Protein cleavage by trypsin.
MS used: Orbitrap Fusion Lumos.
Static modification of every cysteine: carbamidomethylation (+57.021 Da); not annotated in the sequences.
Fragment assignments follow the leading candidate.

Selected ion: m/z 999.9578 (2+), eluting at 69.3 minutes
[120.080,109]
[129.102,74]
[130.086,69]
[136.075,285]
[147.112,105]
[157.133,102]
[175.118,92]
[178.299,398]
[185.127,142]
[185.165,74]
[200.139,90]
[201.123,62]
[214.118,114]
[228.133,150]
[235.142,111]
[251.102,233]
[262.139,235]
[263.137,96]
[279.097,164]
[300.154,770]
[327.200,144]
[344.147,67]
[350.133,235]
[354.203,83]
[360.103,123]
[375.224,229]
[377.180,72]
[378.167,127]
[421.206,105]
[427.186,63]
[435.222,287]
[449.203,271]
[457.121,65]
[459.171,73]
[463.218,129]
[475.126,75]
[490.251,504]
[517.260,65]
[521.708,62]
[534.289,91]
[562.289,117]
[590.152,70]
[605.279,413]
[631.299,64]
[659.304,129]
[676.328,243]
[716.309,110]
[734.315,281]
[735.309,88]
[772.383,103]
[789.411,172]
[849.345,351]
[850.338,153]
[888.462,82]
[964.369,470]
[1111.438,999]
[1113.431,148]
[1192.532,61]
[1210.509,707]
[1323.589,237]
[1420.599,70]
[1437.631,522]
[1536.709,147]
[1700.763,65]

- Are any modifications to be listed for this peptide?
  Negative.

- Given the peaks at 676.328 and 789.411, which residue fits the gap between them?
  The observed gap, 113.083, agrees with the residue mass of leucine or isoleucine (L/I), 113.084.

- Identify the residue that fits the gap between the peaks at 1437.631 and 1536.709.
  The distance between the peaks is 99.078, which fits the residue mass of valine (V), 99.068.

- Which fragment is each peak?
  147.112 y1 +K | 262.139 y2 +D | 375.224 y3 +L | 490.251 y4 +D | 605.279 y5 +D | 734.315 y6 +E | 849.345 y7 +D | 964.369 y8 +D | 1111.438 y9 +F | 1210.509 y10 +V | 1323.589 y11 +L | 1437.631 y12 +N | 1536.709 y13 +V | 185.127 b2 +IA | 300.154 b3 +D | 463.218 b4 +Y | 562.289 b5 +V | 676.328 b6 +N | 789.411 b7 +L | 129.102 y1-H2O | 130.086 y1-NH3 | 716.309 y6-H2O | 1420.599 y12-NH3 | 659.304 b6-NH3 | 772.383 b7-NH3 | 157.133 a2 | 435.222 a4 | 534.289 a5 | 200.139 int NL-CO | 214.118 int VN | 228.133 int NL | 235.142 int YV-CO | 251.102 int DY-CO | 263.137 int YV | 279.097 int DY | 327.200 int VNL | 344.147 int DDL | 350.133 int ADY | 360.103 int DDE | 377.180 int YVN | 378.167 int DYV | 449.203 int ADYV | 459.171 int DDLD | 475.126 int DDED | 120.080 F immonium | 136.075 Y immonium

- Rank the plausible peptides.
  IADYVNLVFDDEDDLDK (0.99)